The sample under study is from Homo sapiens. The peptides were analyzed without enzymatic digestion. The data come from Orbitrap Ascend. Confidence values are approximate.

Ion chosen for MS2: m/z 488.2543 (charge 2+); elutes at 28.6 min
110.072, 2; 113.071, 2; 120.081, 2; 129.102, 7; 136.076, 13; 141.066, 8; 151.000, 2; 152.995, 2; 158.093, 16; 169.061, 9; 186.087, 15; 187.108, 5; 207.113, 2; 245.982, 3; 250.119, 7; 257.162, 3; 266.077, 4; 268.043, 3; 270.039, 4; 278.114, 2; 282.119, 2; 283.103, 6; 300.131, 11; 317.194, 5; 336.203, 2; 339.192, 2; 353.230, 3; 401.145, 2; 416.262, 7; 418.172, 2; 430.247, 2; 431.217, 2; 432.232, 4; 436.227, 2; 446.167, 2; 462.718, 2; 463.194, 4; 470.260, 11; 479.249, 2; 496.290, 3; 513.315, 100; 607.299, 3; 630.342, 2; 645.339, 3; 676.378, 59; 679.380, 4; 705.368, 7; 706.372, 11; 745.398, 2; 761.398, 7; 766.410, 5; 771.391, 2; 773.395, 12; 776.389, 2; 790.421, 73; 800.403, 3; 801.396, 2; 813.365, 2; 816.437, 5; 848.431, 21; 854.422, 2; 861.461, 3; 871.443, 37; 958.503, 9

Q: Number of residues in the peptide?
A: Peptide length = 9 residues.

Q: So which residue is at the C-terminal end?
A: The residue is alanine (A).

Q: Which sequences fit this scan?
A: {"NANYPVRAA": "99%"}

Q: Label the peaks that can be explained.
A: {"136.076": "Y immonium", "158.093": "a2", "169.061": "b2-NH3", "186.087": "b2", "250.119": "int(NY-CO)", "257.162": "y5^2+", "278.114": "int(NY)", "282.119": "b3-H2O", "283.103": "b3-NH3", "300.131": "b3", "317.194": "y3", "353.230": "int(PVR)", "416.262": "y4", "446.167": "b4-NH3", "463.194": "b4", "479.249": "precursor-H2O^2+", "496.290": "y5-NH3", "513.315": "y5", "676.378": "y6", "773.395": "y7-NH3", "790.421": "y7", "861.461": "y8"}

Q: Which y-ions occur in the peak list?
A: y3, y4, y5, y6, y7 and y8.

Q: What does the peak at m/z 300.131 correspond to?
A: m/z 300.131 is due to b3, that is, the first 3 residues (NAN), charge 1+.

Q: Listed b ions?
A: b2, b3 and b4.